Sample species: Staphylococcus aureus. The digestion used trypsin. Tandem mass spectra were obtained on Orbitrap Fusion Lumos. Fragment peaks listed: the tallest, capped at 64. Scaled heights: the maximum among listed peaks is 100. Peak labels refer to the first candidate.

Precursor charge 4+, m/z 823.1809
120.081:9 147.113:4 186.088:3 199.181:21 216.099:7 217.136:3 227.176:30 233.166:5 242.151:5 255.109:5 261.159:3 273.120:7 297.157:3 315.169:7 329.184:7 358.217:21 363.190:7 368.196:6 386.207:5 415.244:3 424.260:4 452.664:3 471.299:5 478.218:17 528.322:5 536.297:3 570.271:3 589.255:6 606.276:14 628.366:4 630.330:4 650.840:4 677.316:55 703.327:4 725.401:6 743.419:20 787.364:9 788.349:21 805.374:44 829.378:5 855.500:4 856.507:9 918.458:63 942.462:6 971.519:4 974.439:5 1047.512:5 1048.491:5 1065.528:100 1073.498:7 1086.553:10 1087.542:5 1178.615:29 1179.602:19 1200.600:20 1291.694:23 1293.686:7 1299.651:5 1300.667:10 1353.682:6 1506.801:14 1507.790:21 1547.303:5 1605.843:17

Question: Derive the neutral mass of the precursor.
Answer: Taking the proton mass 1.00728 off the m/z and then multiplying by 4 gives 3288.694 Da.

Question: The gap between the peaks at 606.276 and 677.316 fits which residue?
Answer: It works out to 71.040, which fits alanine (A) (residue mass 71.037).

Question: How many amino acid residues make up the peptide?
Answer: It has 30 residues.

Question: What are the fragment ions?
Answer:
- y1 +K, 147.113
- y3 +SE, 363.190
- y4 +D, 478.218
- y5 +Q, 606.276
- y6 +A, 677.316
- y7 +Q, 805.374
- y8 +L, 918.458
- y9 +F, 1065.528
- y10 +L, 1178.615
- y11 +L, 1291.694
- y13 +SQ, 1506.801
- y14 +V, 1605.843
- b2 +II, 227.176
- b3 +M, 358.217
- b4 +L, 471.299
- b5 +G, 528.322
- b7 +SQ, 743.419
- b8 +I, 856.507
- b9 +D, 971.519
- b10 +D, 1086.553
- b11 +N, 1200.600
- b12 +V, 1299.651
- y5-NH3, 589.255
- y7-H2O, 787.364
- y7-NH3, 788.349
- y9-H2O, 1047.512
- y9-NH3, 1048.491
- b7-H2O, 725.401
- b13-NH3, 1353.682
- a2, 199.181
- int AN, 186.088
- int SQ, 216.099
- int LF-CO, 233.166
- int QI, 242.151
- int GSQ-H2O, 255.109
- int LF, 261.159
- int GSQ, 273.120
- int NSI-H2O, 297.157
- int NSI, 315.169
- int SQI, 329.184
- int LGSQ, 386.207
- imm. F, 120.081

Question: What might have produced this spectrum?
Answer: IIMLGSQIDDNVANSIVSQLLFLQAQDSEK
Assignment confidence: near certain

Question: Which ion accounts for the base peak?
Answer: For m/z 1065.528, the assignment is y9: the last 9 residues (FLQAQDSEK), charge 1+.

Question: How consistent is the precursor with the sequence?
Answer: Calculated m/z: 823.1801; error: +1.0 ppm.

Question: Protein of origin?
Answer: ATP-dependent Clp protease proteolytic subunit (clpP, P63785), residues 29 to 58.